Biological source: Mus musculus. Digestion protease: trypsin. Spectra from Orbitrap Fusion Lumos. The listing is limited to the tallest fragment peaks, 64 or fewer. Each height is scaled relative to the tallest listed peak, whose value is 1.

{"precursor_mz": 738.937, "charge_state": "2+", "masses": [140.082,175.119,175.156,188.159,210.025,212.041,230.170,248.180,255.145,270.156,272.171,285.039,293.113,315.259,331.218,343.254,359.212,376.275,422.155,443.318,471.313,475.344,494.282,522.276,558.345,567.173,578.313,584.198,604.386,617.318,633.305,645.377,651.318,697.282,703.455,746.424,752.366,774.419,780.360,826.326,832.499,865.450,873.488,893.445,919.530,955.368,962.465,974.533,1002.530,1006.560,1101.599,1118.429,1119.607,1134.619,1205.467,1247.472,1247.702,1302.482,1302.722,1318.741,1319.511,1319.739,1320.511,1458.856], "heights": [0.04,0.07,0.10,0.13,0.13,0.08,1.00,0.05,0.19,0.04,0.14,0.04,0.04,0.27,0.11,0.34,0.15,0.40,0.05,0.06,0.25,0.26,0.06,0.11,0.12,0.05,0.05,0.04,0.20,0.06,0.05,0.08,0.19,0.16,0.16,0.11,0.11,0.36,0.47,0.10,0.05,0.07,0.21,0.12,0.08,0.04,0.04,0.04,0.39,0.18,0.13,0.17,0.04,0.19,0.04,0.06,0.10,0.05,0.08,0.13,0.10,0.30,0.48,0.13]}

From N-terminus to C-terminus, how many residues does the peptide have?
Its length is 9 residues.

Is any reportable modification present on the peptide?
Yes, a TMT 6/10/11-plex tag on the N-terminus and a TMT 6/10/11-plex tag on K9.

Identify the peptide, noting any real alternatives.
[+229.1629]-LQSSEVEVK[+229.1629] - very strong

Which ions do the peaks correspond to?
230.170 cleaved tag, 315.259 a1, 343.254 b1, 376.275 y1, 443.318 a2, 471.313 b2, 475.344 y2, 558.345 b3, 604.386 y3, 645.377 b4, 703.455 y4, 746.424 a5, 774.419 b5, 832.499 y5, 873.488 b6, 919.530 y6, 974.533 a7, 1002.530 b7, 1006.560 y7, 1101.599 b8, 1134.619 y8

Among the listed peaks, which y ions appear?
y1, y2, y3, y4, y5, y6, y7 and y8.